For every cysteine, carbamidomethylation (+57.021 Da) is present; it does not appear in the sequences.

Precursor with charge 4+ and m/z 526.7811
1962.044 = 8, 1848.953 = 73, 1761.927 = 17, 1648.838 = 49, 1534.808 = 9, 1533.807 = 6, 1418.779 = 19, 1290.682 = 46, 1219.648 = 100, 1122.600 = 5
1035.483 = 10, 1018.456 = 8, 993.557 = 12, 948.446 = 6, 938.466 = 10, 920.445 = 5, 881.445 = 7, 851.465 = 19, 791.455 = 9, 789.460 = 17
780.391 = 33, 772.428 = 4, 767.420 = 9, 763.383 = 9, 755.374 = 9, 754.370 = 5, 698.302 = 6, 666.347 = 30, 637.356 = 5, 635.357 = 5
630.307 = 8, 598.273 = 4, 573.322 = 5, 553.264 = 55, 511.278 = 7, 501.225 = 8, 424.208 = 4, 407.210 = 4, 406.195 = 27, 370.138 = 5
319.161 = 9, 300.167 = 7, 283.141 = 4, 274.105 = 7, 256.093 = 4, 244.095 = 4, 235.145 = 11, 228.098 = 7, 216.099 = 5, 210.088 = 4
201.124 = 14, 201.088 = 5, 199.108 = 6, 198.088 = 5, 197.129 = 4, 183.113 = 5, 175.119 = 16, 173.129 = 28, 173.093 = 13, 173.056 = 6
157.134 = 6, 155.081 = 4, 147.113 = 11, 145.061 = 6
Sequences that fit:
  AAISLDDKAPETTPTVYRR	99%
PTMs: none; Calculated monoisotopic mass: 2103.0960 Da; Precursor mass error: -0.4 ppm; Explained intensity: 49%; Bonds covered: 12 of 18; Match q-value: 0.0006; Species: Enterobacter cloacae; Observed mass: 2103.095 Da
Fragment matches: y10+ 1219.648 | y16+ 1848.953 | y14+ 1648.838 | y11+ 1290.682 | int(IS-CO) 173.129 | y12+ 1418.779 | y15+ 1761.927 | y1+ 175.119 | int(IS) 201.124 | y8+ 993.557 | y6+ 791.455 | y13+ M+1 1534.808 | y17+ 1962.044 | int(TP) 199.108 | y13+ 1533.807 | y9+ 1122.600 | int(IS-H2O) 183.113

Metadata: The sample derives from Enterobacter cloacae. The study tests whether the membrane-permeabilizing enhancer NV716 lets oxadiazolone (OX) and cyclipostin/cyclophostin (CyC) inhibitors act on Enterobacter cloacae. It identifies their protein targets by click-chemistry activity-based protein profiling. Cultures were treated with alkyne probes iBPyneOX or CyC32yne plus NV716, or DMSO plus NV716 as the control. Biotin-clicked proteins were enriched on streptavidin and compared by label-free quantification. Recorded for this sample: strain: ATCC 23355; material: cell lysate; extract: streptavidin enrichment of click-labelled proteins. Enzyme: trypsin. Source instrument: Q Exactive Plus. Peaks come from MaxQuant's processed lists, in which most multiply charged fragments are given as 1+.